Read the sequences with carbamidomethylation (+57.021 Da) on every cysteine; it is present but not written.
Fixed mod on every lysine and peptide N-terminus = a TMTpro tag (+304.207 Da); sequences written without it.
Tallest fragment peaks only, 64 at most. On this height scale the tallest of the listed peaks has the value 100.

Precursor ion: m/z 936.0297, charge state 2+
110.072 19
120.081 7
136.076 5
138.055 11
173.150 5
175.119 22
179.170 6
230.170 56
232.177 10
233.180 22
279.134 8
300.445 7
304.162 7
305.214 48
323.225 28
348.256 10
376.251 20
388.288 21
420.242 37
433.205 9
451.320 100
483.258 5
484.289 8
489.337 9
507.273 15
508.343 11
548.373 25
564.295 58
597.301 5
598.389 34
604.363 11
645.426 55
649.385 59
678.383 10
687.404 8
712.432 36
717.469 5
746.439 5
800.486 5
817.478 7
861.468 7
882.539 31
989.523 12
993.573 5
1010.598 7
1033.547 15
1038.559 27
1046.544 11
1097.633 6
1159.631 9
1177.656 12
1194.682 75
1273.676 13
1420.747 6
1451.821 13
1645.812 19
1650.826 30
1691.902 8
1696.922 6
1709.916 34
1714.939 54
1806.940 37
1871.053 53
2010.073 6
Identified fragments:
y1+	451.320
y2+	598.389
y3+	712.432
y5+	882.539
y6+	1010.598
y7+	1097.633
y8+	1194.682
y11+	1451.821
b1+	420.242
b2+	507.273
b3+	564.295
b6+	861.468
b7+	989.523
b8+	1046.544
b9+	1159.631
b10+	1273.676
b11+	1420.747
y6-NH3+	993.573
y8-NH3+	1177.656
parent+	1871.053
internal PSQGL	483.258
internal PSQGLN	597.301
immonium F	120.081
whole tag	305.214
Top candidate: DSGLPSQGLNFK, probability 0.99
Molecular formula: C71[13C]14H137N17[15N]4O25
Precursor error: +0.2 ppm
Bonds covered: 11 of 11
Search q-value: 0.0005
From protein: Disks large homolog 1 (DLG1, Q12959)
Position in protein: 597-608

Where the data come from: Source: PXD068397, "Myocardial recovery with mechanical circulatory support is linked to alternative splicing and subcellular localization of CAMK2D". Organism(s): Homo sapiens. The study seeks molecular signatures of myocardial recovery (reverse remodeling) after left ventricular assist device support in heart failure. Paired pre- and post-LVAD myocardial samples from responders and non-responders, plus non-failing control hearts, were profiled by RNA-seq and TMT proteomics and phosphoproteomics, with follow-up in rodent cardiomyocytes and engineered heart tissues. Proteolysis: trypsin. The instrument in this experiment was Q Exactive HF-X. These are deconvoluted peaks, so an ion of higher charge, the precursor included, can appear at its 1+ m/z.